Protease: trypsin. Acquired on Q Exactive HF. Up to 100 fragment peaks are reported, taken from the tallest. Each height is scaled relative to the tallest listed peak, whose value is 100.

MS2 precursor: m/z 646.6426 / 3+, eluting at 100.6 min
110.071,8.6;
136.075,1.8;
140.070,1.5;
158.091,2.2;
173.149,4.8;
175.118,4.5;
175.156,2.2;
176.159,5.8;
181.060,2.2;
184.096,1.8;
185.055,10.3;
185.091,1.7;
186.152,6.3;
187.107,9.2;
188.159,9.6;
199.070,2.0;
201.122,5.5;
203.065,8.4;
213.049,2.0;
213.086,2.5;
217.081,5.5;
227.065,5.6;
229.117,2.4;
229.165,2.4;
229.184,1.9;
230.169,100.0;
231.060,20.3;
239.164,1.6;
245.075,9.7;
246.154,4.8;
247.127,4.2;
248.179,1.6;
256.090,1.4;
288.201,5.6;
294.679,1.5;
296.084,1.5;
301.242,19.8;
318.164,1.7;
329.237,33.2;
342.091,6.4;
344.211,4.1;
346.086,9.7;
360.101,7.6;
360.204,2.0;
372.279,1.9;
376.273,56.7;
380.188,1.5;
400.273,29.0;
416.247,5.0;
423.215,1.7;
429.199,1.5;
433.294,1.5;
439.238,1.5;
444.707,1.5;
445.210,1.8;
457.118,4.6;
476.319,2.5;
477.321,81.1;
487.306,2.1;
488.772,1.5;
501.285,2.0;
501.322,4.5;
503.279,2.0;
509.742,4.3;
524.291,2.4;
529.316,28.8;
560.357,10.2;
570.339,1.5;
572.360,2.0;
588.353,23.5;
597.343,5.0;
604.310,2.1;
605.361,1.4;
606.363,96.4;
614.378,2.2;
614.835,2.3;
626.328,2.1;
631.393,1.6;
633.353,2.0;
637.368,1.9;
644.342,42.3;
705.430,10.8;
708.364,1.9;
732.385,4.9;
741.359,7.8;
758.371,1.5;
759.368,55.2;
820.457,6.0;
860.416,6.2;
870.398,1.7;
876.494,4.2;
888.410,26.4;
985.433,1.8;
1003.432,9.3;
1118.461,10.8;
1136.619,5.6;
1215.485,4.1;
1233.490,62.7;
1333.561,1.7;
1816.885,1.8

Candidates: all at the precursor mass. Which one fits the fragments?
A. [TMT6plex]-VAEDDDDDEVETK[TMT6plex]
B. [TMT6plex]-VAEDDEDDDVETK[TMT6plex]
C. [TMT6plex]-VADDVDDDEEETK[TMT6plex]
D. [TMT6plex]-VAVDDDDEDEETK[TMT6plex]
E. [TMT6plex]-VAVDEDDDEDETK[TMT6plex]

B
Matched b and y ion counts: 11 for A, 15 for B, 6 for C, 7 for D and 7 for E.

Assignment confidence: 0.99
Peak annotations: 201.12 [int. VE-CO] | 203.07 [int. DD-CO] | 217.08 [int. ED-CO] | 227.07 [int. ED-H2O] | 229.12 [int. VE] | 230.17 [whole tag] | 231.06 [int. DD] | 239.16 [y2^2] | 245.08 [int. ED] | 294.68 [y3-H2O^2] | 301.24 [a1] | 329.24 [b1] | 342.09 [int. EDD-H2O] | 344.21 [y4-H2O^2] | 346.09 [int. DDD] | 360.10 [int. EDD] | 372.28 [a2] | 376.27 [y1] | 400.27 [b2] | 477.32 [y2] | 501.32 [a3] | 529.32 [b3] | 588.35 [y3-H2O] | 606.36 [y3] | 626.33 [b4-H2O] | 644.34 [b4] | 705.43 [y4] | 741.36 [b5-H2O] | 759.37 [b5] | 820.46 [y5] | 860.42 [a6] | 870.40 [b6-H2O] | 888.41 [b6] | 985.43 [b7-H2O] | 1003.43 [b7] | 1118.46 [b8] | 1215.49 [b9-H2O] | 1233.49 [b9]